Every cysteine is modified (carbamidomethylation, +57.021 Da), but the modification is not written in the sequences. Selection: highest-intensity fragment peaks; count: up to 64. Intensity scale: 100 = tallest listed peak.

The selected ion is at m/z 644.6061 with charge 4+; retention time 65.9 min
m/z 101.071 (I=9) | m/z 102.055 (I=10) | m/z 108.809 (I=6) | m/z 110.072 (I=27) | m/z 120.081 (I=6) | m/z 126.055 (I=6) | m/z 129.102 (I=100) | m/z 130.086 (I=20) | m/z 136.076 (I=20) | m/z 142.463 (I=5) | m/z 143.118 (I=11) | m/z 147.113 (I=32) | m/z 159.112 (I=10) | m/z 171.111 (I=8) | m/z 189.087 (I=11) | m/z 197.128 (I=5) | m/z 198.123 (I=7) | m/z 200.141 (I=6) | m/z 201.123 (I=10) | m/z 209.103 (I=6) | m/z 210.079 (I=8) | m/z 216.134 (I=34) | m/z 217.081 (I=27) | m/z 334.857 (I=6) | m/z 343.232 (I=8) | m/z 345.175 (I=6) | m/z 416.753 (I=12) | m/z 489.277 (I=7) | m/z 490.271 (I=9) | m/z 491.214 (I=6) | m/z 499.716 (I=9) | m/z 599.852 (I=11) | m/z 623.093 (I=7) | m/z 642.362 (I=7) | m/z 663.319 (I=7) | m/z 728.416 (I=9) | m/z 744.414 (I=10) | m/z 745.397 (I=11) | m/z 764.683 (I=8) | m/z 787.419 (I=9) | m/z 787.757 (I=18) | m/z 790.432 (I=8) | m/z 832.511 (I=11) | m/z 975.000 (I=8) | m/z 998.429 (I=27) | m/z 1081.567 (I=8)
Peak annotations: 147.113 (y1 +K); 343.232 (y3 +PV); 832.511 (y8); 416.753 (y8²⁺); 744.414 (y20³⁺); 787.419 (y21³⁺ +E); 216.134 (b2 +SK); 345.175 (b3 +E); 1081.567 (b19²⁺); 129.102 (y1-H2O); 130.086 (y1-NH3); 198.123 (b2-H2O); 101.071 (imm(Q)); 102.055 (imm(E)); 110.072 (imm(H)); 120.081 (imm(F)); 787.757 (y21³⁺ iso1)
Best hit: SKEVINRPFTNESLQPHALAPVK 0.90
PTMs: none
Elemental formula: C115H187N33O34
Cleavages seen: 6 of 22
Precursor neutral mass: 2574.395 Da

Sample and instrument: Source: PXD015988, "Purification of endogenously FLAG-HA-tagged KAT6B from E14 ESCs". The sample originates from Mus musculus. Sample details: strain: E14 embryonic stem cells; material: nuclear extract; genotype: endogenous N-terminal FLAG-HA-tagged Kat6b; treatment: FLAG affinity purification, bait KAT6B; extract: anti-FLAG pull-down eluate, in-gel trypsin digest. The protein sample was treated with trypsin for digestion. Mass spectrometer: Orbitrap Fusion Lumos. Fragmentation method: HCD.